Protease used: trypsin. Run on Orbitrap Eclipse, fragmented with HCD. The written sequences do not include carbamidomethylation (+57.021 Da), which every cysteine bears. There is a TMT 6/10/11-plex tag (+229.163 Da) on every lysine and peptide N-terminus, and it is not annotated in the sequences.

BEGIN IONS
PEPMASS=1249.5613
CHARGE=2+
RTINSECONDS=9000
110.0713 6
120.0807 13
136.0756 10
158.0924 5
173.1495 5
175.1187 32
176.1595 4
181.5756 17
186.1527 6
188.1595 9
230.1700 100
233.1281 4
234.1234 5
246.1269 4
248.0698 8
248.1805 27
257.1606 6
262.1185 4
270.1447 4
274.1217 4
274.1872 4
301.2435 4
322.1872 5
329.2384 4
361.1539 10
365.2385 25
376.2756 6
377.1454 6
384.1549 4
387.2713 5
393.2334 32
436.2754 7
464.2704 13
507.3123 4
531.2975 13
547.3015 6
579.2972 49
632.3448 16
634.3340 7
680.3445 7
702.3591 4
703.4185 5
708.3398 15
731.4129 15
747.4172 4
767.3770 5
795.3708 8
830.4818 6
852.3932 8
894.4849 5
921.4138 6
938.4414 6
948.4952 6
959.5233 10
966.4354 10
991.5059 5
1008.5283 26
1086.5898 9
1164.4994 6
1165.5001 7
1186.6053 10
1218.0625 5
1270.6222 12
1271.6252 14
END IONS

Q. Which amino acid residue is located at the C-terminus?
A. Arginine [R].

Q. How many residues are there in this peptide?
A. 19 residues in total.

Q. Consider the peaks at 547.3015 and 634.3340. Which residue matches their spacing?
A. The gap comes to 87.0325. The residue that fits is serine (S), residue mass 87.0320.

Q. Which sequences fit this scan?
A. YADESGNM(ox)DFDNFISCLVR (0.99)

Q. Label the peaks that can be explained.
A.
m/z 120.0807: Imm-F
m/z 136.0756: Imm-Y
m/z 158.0924: y1-NH3+
m/z 175.1187: y1+
m/z 230.1700: tag ion
m/z 234.1234: internal NF-CO
m/z 246.1269: internal CL-CO
m/z 248.0698: internal SC
m/z 257.1606: y2-NH3+
m/z 262.1185: internal NF
m/z 274.1217: internal CL
m/z 274.1872: y2+
m/z 361.1539: internal ISC
m/z 365.2385: a1+
m/z 377.1454: internal FDN
m/z 387.2713: y3+
m/z 393.2334: b1+
m/z 436.2754: a2+
m/z 464.2704: b2+
m/z 547.3015: y4+
m/z 579.2972: b3+
m/z 634.3340: y5+
m/z 680.3445: a4+
m/z 708.3398: b4+
m/z 747.4172: y6+
m/z 767.3770: a5+
m/z 795.3708: b5+
m/z 852.3932: b6+
m/z 894.4849: y7+
m/z 938.4414: a7+
m/z 966.4354: b7+
m/z 991.5059: y8-NH3+
m/z 1008.5283: y8+
m/z 1164.4994: b9-CH4SO+
m/z 1165.5001: b9-CH4SO+ isotope
m/z 1270.6222: y10+
m/z 1271.6252: y10+ isotope